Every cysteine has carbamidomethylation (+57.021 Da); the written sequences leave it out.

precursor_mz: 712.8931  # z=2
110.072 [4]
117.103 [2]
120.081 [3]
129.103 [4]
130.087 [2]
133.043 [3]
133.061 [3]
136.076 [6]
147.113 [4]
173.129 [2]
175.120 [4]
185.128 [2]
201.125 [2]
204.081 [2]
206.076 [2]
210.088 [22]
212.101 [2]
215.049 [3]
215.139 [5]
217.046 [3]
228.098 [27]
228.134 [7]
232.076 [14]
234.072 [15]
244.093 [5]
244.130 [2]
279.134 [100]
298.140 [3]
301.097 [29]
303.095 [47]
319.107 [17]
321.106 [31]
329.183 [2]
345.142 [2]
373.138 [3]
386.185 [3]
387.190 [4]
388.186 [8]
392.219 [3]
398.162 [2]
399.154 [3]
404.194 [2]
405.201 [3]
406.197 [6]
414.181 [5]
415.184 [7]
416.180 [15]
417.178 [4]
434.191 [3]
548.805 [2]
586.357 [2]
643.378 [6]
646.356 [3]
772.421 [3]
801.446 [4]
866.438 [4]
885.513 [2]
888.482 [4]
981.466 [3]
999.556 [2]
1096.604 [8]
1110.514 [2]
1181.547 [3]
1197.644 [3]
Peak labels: 147.113: y(1) +K | 586.357: y(6) | 643.378: y(7) +G | 772.421: y(8) +E | 885.513: y(9) +L | 999.556: y(10) +N | 1096.604: y(11) +P | 548.805: y(11)++ | 1197.644: y(12) +T | 228.134: b(2) +VQ | 329.183: b(3) +T | 129.103: y(1)-H2O | 130.087: y(1)-NH3
Top hit: VQTPNLEGPGVSVK - very likely
Modifications: none
Molecular formula: C62H105N17O21
Calculated monoisotopic mass: 1423.7671 Da
Matched intensity: 10%
From protein: Collagen alpha-1(XII) chain (COL12A1, Q99715)
Protein's organism: Homo sapiens
Precursor neutral mass: 1423.772 Da
Specificity: one end was not made by the enzyme
Order not shown by the fragments: V1-Q2, P9-V13

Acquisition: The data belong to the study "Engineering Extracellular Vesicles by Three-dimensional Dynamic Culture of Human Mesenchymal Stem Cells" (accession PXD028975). Material from Homo sapiens was analysed. EVs isolated from conditioned medium by PEG precipitation and ultracentrifugation; proteins digested on S-trap micro columns, peptides split into 5 high-pH reversed-phase fractions, analysed by LC-MS/MS on Q Exactive HF. Experimental condition: strain: primary bone marrow mesenchymal stem cells; material: extracellular vesicles from conditioned medium; treatment: 3D dynamic aggregate culture; medium: alpha-MEM with 10% EV-depleted fetal bovine serum; extract: PEG precipitation, S-trap digest, high pH reversed-phase fractionation. Digestion was done with trypsin. Instrument for these spectra: Q Exactive HF.